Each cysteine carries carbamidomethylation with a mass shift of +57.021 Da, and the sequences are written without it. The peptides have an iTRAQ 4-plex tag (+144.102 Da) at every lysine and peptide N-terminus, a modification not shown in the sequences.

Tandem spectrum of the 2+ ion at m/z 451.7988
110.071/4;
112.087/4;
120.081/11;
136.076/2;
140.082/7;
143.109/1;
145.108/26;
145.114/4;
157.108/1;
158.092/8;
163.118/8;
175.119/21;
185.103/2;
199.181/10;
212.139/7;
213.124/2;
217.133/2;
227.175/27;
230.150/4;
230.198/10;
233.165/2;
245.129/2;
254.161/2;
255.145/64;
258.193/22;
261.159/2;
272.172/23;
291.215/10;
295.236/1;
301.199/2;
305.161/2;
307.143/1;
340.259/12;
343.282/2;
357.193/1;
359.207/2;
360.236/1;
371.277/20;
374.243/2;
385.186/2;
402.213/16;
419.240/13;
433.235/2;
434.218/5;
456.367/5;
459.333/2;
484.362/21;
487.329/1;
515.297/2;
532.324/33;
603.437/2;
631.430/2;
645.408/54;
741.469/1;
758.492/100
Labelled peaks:
- 532.32: y5
- 645.41: y6
- 258.19: b1
- 371.28: b2
- 230.20: a1
- 343.28: a2
- 145.11: intact tag
Hits: {"LLGVLML": 0.60, "other": 0.40}

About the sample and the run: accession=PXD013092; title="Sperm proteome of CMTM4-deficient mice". organism=Mus musculus. Recorded for this sample: material: sperm; itraq mix: Cmtm4 knockout and wild type. The enzyme used for digestion was trypsin. Mass spectrometer used: Q Exactive.